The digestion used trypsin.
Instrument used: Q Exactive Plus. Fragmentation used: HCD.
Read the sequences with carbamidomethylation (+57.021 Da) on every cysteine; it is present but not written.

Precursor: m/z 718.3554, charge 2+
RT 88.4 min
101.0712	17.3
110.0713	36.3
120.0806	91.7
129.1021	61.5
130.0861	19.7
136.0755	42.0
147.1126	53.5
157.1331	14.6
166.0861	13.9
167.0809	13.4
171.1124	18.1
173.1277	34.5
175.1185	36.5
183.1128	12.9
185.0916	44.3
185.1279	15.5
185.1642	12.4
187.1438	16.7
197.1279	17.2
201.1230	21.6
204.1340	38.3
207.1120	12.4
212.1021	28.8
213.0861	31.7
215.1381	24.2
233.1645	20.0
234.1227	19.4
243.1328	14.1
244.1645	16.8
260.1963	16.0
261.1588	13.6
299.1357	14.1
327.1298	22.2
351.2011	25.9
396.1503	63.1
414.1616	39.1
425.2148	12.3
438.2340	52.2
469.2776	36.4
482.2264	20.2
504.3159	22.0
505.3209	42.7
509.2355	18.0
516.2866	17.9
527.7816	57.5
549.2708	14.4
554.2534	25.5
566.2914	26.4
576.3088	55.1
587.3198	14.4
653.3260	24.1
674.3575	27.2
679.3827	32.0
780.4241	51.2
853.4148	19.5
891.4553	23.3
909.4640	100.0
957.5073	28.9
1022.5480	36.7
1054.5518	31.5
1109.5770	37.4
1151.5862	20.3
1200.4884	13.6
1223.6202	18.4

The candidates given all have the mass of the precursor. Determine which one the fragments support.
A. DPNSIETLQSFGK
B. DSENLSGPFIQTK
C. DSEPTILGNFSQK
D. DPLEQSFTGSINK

Option A.

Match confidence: secure, 99%
Peak labels: 101.0712 (imm(Q)), 120.0806 (imm(F)), 129.1021 (y1-H2O), 130.0861 (y1-NH3), 147.1126 (y1), 173.1277 (internal SI-CO), 183.1128 (internal SI-H2O), 185.0916 (a2), 187.1438 (internal TL-CO), 197.1279 (internal TL-H2O), 201.1230 (internal SI), 204.1340 (y2), 212.1021 (internal PN), 213.0861 (b2), 215.1381 (internal TL), 243.1328 (internal IE), 299.1357 (a3), 327.1298 (b3), 351.2011 (y3), 396.1503 (b4-H2O), 414.1616 (b4), 438.2340 (y4), 509.2355 (b5-H2O), 549.2708 (y5-NH3), 566.2914 (y5), 679.3827 (y6), 780.4241 (y7), 891.4553 (y8-H2O), 909.4640 (y8), 1022.5480 (y9), 1109.5770 (y10), 1223.6202 (y11)